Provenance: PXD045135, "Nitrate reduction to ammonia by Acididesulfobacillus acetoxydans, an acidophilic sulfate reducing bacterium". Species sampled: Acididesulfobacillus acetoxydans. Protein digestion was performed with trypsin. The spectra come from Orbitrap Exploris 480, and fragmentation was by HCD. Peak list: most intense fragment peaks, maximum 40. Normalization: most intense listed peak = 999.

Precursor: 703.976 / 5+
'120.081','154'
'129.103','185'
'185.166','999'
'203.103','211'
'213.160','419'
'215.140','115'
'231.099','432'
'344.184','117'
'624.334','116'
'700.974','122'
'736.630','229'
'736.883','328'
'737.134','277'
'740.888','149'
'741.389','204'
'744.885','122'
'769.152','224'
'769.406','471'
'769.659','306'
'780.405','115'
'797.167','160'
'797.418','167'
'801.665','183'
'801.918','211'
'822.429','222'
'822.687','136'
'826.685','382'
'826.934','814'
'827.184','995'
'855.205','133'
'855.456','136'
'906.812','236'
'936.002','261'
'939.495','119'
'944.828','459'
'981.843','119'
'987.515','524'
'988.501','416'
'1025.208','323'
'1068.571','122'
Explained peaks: 185.166 is a(2), 987.515 is y(25)(3+), 944.828 is y(24)(3+), 213.160 is b(2), 1025.208 is y(26)(3+), 906.812 is y(23)(3+), 120.081 is Imm-F, 855.456 is b(8), 744.885 is y(13)(2+), 344.184 is LTE internal
Assignment: VLTEIQNGEFAKRWLLENQVNRPAFNAMAR (about even, 60%)
Precursor neutral mass: 3514.844 Da